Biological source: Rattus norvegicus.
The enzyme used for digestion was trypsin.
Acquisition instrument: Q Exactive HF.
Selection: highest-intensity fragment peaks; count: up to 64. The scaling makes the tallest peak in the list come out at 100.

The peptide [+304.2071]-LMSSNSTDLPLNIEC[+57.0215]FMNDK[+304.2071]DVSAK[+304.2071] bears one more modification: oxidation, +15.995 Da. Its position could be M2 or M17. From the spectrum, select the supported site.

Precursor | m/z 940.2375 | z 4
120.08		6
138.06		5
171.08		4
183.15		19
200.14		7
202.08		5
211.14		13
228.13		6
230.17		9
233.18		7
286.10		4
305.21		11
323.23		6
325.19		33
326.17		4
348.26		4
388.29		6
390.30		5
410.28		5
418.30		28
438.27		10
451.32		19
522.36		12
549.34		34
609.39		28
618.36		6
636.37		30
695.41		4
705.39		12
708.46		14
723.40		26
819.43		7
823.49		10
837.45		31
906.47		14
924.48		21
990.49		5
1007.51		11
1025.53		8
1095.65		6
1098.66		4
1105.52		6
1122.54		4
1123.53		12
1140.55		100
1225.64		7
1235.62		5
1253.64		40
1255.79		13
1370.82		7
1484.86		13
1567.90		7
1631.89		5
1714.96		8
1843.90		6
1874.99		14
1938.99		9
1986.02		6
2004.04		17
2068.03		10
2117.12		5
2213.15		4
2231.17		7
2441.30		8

The site of modification is M17; the peptide is [+304.2071]-LMSSNSTDLPLNIEC[+57.0215]FM[+15.9949]NDK[+304.2071]DVSAK[+304.2071]. A modification at M17 accounts for b2 at 549.34, b8 at 1140.55 and b9 at 1253.64, whereas one at M2 does not.

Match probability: 99%
Peak labels:
y1 451.32
y2 522.36
y3 609.39
y4 708.46
y5 823.49
y6 1255.79
y7 1370.82
y8 1484.86
y9 1631.89
y11 1938.99
y12 2068.03
b1 418.30
b2 549.34
b3 636.37
b4 723.40
b5 837.45
b6 924.48
b7 1025.53
b8 1140.55
b9 1253.64
y9-64 1567.90
y10-64 1714.96
y11-64 1874.99
y12-64 2004.04
y13-64 2117.12
y14-64 2231.17
y16-64 2441.30
b3-18 618.36
b4-18 705.39
b5-18 819.43
b6-18 906.47
b7-18 1007.51
b8-18 1122.54
b8-17 1123.53
b9-18 1235.62
a1 390.30
a4 695.41
a9 1225.64
internal LP-28 183.15
internal LN-28 200.14
internal SN 202.08
internal LP 211.14
internal LN 228.13
internal PLN 325.19
internal DLP 326.17
internal LPLN 438.27
imm(F) 120.08
cleaved tag 305.21